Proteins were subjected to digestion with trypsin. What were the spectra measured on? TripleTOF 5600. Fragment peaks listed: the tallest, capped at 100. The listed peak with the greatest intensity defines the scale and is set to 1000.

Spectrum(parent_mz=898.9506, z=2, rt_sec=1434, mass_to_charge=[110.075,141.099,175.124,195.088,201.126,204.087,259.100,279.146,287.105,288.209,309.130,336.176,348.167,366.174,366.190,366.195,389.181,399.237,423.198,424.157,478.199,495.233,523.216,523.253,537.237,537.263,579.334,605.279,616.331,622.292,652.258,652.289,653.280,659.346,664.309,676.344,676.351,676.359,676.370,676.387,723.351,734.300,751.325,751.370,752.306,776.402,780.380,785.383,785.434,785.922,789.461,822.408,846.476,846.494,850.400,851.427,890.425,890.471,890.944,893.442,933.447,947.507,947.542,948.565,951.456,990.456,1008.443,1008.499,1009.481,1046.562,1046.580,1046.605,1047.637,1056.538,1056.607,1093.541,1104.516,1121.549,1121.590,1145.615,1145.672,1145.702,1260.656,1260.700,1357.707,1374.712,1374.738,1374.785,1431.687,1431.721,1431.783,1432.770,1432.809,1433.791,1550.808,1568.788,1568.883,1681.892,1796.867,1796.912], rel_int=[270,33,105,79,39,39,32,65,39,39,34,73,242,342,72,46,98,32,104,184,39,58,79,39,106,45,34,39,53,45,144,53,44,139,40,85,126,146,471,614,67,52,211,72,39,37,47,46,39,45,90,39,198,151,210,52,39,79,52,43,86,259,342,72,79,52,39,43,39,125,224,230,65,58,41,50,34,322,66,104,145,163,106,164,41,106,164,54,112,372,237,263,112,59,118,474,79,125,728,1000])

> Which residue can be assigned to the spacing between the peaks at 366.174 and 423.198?
Peak-to-peak difference 57.024; matches glycine (G), residue mass 57.021.

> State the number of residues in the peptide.
A total of 16 residues.

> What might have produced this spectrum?
DIHGNDVVTGIPYQIR (prob. 99%)

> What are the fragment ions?
579.334 (y4), 676.370 (y5), 789.461 (y6), 846.476 (y7), 947.542 (y8), 1046.605 (y9), 1145.672 (y10), 1260.700 (y11), 1374.738 (y12), 1431.783 (y13), 1568.788 (y14), 1681.892 (y15), 366.174 (b3), 423.198 (b4), 537.237 (b5), 652.258 (b6), 751.325 (b7), 850.400 (b8), 951.456 (b9), 1121.549 (b11), 399.237 (y3-NH3), 659.346 (y5-NH3), 1357.707 (y12-NH3), 1550.808 (y14-H2O), 776.402 (y14-NH3^2+), 348.167 (b3-H2O), 734.300 (b7-NH3), 933.447 (b9-H2O), 990.456 (b10-H2O), 1104.516 (b11-NH3), 201.126 (a2), 822.408 (a8), 890.471 (parent-NH3^2+), 1796.912 (parent), 309.130 (int HGN), 389.181 (int PYQ), 424.157 (int HGND)

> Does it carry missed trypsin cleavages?
Missed sites: 0.

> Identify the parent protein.
Uncharacterized protein (Ahy_B05g074259, A0A444YYC7), residues 34 to 49; it is shared, with other genes numbering 1.

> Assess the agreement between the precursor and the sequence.
Taking 898.9681 as the calculated m/z, the error equals -19.5 ppm.